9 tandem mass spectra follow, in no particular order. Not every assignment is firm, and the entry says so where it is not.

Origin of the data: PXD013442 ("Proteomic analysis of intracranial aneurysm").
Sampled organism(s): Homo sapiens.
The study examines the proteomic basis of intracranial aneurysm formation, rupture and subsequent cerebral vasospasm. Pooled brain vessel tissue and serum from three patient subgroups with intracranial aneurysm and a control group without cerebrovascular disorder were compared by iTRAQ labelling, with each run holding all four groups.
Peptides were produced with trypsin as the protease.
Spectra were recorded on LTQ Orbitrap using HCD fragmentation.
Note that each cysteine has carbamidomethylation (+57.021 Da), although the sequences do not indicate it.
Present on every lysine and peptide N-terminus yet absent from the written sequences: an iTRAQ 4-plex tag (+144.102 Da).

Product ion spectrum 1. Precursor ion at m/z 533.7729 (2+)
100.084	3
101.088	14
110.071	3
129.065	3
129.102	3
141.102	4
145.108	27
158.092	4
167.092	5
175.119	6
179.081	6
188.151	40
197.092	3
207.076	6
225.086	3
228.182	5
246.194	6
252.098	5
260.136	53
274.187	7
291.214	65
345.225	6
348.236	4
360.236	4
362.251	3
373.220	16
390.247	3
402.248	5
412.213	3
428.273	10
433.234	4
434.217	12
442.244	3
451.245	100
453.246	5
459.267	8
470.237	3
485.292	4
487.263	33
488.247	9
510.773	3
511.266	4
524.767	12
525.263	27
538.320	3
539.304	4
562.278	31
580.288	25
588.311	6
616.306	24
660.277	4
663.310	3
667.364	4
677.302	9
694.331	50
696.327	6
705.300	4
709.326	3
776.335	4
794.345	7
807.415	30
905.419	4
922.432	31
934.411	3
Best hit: no peptide assigned

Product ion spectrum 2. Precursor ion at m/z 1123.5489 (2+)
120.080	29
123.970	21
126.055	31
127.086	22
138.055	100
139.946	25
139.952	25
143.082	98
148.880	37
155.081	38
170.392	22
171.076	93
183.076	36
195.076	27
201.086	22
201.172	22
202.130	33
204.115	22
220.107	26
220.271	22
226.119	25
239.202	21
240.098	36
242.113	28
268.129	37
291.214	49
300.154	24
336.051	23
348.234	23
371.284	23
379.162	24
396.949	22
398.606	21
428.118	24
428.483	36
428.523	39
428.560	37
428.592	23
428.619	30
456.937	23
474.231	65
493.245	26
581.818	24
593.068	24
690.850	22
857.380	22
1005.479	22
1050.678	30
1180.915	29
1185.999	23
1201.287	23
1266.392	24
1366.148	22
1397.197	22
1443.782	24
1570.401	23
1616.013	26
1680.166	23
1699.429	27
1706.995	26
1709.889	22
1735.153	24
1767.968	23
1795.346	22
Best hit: no confident match

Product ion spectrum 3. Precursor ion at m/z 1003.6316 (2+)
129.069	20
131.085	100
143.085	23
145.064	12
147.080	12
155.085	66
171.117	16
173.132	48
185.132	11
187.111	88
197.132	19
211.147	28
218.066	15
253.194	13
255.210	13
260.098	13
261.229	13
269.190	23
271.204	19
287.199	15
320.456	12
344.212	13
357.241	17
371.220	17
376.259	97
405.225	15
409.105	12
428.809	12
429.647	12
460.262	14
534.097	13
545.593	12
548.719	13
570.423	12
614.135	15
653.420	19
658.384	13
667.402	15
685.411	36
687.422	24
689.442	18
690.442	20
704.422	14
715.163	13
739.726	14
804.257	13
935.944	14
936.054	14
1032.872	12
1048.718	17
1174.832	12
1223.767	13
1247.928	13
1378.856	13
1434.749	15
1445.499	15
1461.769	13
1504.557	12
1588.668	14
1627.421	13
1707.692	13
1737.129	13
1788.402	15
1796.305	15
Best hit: unidentified

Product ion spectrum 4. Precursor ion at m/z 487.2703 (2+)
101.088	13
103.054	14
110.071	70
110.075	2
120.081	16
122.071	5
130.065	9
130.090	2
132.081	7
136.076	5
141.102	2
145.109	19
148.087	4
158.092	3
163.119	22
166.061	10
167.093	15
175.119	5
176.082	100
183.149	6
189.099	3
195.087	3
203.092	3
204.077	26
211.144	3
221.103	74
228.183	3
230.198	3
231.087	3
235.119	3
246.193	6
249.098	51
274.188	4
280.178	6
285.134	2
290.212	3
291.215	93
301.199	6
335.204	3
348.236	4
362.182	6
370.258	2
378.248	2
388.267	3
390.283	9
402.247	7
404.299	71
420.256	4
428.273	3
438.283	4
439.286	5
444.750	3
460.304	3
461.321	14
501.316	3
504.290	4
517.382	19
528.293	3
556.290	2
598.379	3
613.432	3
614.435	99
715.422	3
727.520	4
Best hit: no peptide assigned

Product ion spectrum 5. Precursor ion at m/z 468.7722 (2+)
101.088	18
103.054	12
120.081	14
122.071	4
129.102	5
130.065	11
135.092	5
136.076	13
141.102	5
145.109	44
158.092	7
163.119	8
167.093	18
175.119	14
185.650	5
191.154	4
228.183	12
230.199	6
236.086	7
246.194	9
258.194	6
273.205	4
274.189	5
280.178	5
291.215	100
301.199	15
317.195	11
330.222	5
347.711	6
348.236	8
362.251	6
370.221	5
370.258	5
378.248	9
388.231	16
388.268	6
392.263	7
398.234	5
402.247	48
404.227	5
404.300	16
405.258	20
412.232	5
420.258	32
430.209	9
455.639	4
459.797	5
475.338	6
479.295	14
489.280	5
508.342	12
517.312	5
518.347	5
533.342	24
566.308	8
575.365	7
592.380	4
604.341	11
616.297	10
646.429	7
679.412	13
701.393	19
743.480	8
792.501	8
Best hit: not identified

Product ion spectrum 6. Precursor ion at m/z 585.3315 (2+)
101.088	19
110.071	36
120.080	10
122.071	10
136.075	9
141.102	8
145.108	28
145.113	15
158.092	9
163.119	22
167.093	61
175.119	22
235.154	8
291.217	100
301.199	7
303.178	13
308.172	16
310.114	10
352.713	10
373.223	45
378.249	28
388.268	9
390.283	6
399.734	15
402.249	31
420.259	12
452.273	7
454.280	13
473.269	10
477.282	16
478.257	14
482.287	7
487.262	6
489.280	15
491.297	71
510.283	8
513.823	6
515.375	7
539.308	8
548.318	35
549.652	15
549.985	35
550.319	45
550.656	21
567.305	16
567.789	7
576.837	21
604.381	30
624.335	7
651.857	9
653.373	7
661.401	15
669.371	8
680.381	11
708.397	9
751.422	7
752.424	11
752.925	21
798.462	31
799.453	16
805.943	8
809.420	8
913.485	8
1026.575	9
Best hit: GISGHPGEK
Posterior probability: 25%
Could also be: YRRMSGVR picked at isotope +1 5%; other 70%
Another sequence also explains some of the peaks.
Peaks accounted for, assuming the first: 291.217 y(1), 420.259 y(2), 477.282 y(3), 402.249 b(3), 110.071 H immonium, 145.108 cleaved tag

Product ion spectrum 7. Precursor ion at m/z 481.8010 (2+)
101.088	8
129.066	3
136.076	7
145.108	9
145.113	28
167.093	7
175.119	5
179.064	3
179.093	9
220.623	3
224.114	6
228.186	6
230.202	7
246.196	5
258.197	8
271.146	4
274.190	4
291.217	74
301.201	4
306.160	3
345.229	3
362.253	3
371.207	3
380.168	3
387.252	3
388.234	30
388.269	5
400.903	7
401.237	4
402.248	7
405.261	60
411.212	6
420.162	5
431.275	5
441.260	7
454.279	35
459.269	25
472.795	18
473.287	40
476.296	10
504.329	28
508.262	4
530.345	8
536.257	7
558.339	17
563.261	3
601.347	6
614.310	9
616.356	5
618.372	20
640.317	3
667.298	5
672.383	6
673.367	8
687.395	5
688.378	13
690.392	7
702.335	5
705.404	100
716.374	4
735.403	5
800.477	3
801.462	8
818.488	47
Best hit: unassigned

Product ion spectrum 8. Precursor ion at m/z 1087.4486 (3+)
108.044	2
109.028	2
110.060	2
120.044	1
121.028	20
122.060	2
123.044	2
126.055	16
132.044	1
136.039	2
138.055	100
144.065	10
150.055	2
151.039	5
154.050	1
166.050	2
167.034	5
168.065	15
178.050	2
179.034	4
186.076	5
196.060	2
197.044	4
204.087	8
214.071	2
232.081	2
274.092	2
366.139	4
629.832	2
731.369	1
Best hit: none found

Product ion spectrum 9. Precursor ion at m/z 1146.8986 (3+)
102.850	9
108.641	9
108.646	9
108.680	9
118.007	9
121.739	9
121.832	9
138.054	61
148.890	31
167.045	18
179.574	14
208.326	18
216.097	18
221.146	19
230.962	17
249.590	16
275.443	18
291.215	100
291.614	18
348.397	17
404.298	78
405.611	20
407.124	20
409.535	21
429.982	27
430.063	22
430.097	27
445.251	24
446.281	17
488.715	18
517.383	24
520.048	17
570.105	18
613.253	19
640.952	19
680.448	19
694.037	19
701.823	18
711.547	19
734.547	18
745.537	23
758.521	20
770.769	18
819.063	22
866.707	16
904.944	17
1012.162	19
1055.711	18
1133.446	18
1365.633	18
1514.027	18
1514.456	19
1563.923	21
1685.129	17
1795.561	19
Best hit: unidentified